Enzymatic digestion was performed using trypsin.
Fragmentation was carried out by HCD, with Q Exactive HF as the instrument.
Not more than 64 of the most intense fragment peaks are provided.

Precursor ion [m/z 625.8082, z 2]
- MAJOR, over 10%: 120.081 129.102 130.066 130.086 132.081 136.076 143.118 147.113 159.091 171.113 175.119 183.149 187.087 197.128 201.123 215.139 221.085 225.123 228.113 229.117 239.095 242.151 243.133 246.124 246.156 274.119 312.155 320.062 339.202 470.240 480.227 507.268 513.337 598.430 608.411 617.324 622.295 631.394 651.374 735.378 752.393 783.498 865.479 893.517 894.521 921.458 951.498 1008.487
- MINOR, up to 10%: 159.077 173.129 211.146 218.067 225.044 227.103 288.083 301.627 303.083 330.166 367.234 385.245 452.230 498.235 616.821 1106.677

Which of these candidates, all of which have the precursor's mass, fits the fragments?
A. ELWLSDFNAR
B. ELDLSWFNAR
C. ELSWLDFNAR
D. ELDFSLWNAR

Candidate C, ELSWLDFNAR. The b and y ions that match come to 6 for A, 5 for B, 9 for C and 4 for D.

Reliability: good
Fragment annotation:
m/z 120.081: imm F
m/z 159.091: imm W
m/z 173.129: int LS-CO
m/z 175.119: y1
m/z 201.123: int LS
m/z 215.139: a2
m/z 225.123: b2-H2O
m/z 229.117: int LD
m/z 243.133: b2
m/z 246.124: int SW-CO
m/z 246.156: y2
m/z 274.119: int SW
m/z 312.155: b3-H2O
m/z 330.166: b3
m/z 452.230: y7-H2O²⁺
m/z 498.235: b4-H2O
m/z 507.268: y4
m/z 622.295: y5
m/z 735.378: y6
m/z 921.458: y7
m/z 1008.487: y8